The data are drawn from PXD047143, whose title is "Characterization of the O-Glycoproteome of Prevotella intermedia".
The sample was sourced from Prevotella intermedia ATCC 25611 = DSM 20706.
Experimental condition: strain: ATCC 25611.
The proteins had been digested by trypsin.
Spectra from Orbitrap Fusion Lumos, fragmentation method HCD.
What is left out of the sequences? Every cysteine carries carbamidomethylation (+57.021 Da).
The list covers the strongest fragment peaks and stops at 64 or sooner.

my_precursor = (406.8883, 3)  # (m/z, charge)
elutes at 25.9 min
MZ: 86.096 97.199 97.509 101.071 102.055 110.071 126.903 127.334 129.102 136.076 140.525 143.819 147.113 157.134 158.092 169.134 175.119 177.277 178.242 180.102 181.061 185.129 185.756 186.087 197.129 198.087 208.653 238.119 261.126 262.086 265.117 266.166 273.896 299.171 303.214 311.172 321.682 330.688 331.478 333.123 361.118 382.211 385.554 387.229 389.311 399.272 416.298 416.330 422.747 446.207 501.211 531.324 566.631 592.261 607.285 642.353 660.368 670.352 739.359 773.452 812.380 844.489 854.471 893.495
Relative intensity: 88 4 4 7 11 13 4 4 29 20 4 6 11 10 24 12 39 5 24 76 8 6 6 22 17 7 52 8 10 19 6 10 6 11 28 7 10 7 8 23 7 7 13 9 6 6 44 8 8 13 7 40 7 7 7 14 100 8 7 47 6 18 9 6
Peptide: LM(+15.99)NAIEDLKR
Conf.: firm
Monoisotopic mass: 1217.6438 Da
Mass error: -0.6 ppm
Share of listed intensity explained: 67%
From protein: Cysteine--tRNA ligase (cysS, A0A2D3LIE1)
Protein positions: 343-352
Neutral mass: 1217.643 Da
Residues the ladder does not order: L1-M2
Annotation:
mz,ion
175.119,y1+
303.214,y2+
416.298,y3+
208.653,y3++
531.324,y4+
266.166,y4++
660.368,y5+
330.688,y5++
773.452,y6+
387.229,y6++
844.489,y7+
422.747,y7++
261.126,b2+
446.207,b4+
158.092,y1-NH3+
399.272,y3-NH3+
642.353,y5-H2O+
321.682,y5-H2O++
197.129,b2-CH4SO+
311.172,b3-CH4SO+
382.211,b4-CH4SO+
739.359,b7-CH4SO+
385.554,parent-CH4SO+++
157.134,int(AI-CO)
185.129,int(AI)
186.087,int(NA)
262.086,int(M(+15.99)N)
299.171,int(NAI)
333.123,int(M(+15.99)NA)
86.096,imm. L/I
102.055,imm. E